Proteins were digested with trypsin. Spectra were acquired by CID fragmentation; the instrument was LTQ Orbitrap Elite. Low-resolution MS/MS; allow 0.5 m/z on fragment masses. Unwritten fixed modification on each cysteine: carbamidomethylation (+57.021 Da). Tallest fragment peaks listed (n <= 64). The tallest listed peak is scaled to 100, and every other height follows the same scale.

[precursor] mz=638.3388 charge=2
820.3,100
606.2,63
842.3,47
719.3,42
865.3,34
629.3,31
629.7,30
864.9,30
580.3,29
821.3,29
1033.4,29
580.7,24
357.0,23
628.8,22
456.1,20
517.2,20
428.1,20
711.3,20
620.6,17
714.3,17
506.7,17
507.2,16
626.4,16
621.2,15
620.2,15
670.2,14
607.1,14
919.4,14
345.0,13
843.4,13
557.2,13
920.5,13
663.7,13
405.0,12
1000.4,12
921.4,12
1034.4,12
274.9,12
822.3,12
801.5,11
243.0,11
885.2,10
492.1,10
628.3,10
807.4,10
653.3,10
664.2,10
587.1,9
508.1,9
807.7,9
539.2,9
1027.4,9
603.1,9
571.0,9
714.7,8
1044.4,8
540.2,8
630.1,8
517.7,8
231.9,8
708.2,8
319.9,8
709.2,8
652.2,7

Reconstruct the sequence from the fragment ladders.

A precursor at m/z 638.3388 with charge 2+ means a neutral mass of 1274.663 Da.

y series (read from the C-terminus; start 19.018, water plus a proton):
y2 231.9: +212.9 = a gap that fits G + R, or N + V (order open)
y3 345.0: +113.1 = L/I
y4 492.1: +147.1 = possibly F, or M(+15.99)
y5 606.2: +114.1 = N
y6 719.3: +113.1 = L/I
y7 820.3: +101.0 = T
y8 919.4: +99.1 = V
y9 1033.4: +114.0 = N
Difference between MH+ and the last y ion: 242.3 = a gap that fits E + L/I, or K/Q + N (order open)

b series, read from the N-terminus, starting from a proton (1.007):
b2 243.0: +242.0 = a gap that fits E + L/I, or K/Q + N (order open)
b3 357.0: +114.0 = N
b4 456.1: +99.1 = V
b5 557.2: +101.1 = T
b6 670.2: +113.0 = L/I
b 1044.4: +374.2 = an unresolved gap
From: last b ion; to: whole peptide (MH+ - H2O); difference: 213.3 = a gap that fits G + R, or N + V (order open)

That gives [242.0]NVTLN[147.1]L[212.9]; these steps do not settle the rest. L = Leu or Ile.

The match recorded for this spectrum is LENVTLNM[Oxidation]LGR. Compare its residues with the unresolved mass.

- LE: calculated 242.127, observed 242.0
- M[Oxidation]: calculated 147.035, observed 147.1
- GR: calculated 213.123, observed 212.9
Total: 1274.665 Da calculated, 1274.663 Da from the precursor.

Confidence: confident, 99%
Marked peaks:
  231.9 y2
  243.0 b2
  345.0 y3
  357.0 b3
  428.1 a4
  456.1 b4
  492.1 y4
  517.2 y9^2
  539.2 b5-H2O
  557.2 b5
  606.2 y5
  607.1 y5 iso1
  629.3 prec-H2O^2
  652.2 b6-H2O
  653.3 b6-NH3
  670.2 b6
  719.3 y6
  820.3 y7
  821.3 y7 iso1
  919.4 y8
  1027.4 b9-NH3
  1033.4 y9
  1034.4 y9 iso1
  1044.4 b9